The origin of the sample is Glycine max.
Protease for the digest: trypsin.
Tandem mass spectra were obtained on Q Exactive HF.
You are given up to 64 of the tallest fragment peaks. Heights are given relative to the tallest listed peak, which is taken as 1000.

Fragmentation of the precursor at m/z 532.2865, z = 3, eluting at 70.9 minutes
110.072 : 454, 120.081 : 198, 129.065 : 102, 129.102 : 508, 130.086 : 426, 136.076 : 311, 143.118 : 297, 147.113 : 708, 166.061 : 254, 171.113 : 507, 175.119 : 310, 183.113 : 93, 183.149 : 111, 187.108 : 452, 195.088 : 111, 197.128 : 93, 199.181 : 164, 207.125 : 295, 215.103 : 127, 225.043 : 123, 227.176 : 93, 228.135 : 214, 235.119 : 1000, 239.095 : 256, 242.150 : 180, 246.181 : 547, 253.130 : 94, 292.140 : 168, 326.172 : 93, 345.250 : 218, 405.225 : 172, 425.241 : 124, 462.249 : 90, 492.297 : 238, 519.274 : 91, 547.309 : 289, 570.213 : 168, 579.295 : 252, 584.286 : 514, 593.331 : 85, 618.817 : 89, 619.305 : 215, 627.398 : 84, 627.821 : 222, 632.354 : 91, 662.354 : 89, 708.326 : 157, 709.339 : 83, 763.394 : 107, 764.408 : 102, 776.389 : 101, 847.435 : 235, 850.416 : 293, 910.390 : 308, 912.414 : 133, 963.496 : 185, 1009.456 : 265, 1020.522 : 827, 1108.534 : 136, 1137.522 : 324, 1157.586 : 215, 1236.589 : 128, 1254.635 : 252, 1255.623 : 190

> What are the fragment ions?
147.113 y1 +K | 246.181 y2 +V | 345.250 y3 +V | 547.309 y5 +SD | 850.416 y8 +STD | 963.496 y9 +L | 1020.522 y10 +G | 1157.586 y11 +H | 579.295 y11 2+ | 1254.635 y12 +P | 627.821 y12 2+ | 171.113 b2 +IG | 242.150 b3 +A | 632.354 b7 | 129.102 y1-H2O | 130.086 y1-NH3 | 618.817 y12-H2O 2+ | 619.305 y12-NH3 2+ | 143.118 a2 | 129.065 internal GA | 187.108 internal DV-CO | 195.088 internal HG | 197.128 internal VP | 207.125 internal PH-CO | 215.103 internal DV | 228.135 internal GAV | 235.119 internal PH | 292.140 internal PHG | 405.225 internal AVPH | 110.072 H immonium

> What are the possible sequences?
IGAVPHGLSTDSDVVK, very high

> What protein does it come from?
Histidine kinase/HSP90-like ATPase domain-containing protein (LOC100779976, I1MC31), residues 47 to 62 (not unique: other genes encoding it, 1).

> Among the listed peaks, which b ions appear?
b2, b3 and b7.